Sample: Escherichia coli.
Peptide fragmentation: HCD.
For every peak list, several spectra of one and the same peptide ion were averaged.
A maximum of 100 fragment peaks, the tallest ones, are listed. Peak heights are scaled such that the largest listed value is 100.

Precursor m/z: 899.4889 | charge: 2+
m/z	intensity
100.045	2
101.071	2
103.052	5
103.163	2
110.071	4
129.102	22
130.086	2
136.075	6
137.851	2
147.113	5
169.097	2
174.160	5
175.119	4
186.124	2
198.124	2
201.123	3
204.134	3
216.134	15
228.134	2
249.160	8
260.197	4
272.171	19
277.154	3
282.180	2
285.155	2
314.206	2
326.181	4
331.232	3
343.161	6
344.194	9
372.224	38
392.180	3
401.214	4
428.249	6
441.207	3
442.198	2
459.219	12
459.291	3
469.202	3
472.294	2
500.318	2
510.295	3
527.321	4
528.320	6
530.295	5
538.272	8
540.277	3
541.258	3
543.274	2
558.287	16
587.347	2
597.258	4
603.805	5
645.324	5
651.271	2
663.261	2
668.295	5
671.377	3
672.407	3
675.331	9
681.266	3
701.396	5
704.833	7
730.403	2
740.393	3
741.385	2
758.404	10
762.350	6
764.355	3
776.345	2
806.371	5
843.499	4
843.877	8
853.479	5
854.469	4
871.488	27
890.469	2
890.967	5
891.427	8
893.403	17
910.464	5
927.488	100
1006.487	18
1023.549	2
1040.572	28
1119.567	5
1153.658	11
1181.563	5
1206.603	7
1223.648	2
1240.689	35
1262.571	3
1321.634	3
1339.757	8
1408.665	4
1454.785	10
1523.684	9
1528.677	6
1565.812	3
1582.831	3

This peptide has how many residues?
16 amino acid residues.

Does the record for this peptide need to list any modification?
No, none.

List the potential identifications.
1. SKQDVSLLPENQQALK (prob. 0.99)

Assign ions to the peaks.
  927.488 y8+
  1240.689 y11+
  1040.572 y9+
  871.488 b8+
  129.102 y1-H2O+
  558.287 b5+
  216.134 b2+
  459.219 b4+
  1153.658 y10+
  758.404 b7+
  1454.785 y13+
  344.194 b3+
  1339.757 y12+
  343.161 internal QDV
  910.464 y8-NH3+
  668.295 internal PENQQA
  147.113 y1+
  853.479 b8-H2O+
  645.324 b6+
  890.967 parent-NH3++
  701.396 y6+
  530.295 a5+
  843.499 a8+
  326.181 b3-H2O+
  597.258 internal PENQQ
  854.469 b8-NH3+
  260.197 y2+
  740.393 b7-H2O+
  331.232 y3+
  201.123 internal SL
  541.258 b5-NH3+
  1582.831 y14+
  459.291 y4+
  1565.812 y14-NH3+
  469.202 internal PENQ
  441.207 b4-H2O+
  540.277 b5-H2O+
  198.124 b2-H2O+
  130.086 y1-NH3+
  730.403 a7+
  314.206 y3-NH3+
  741.385 b7-H2O+ isotope
  101.071 imm. Q
  1023.549 y9-NH3+
  587.347 y5+
  442.198 internal NQQA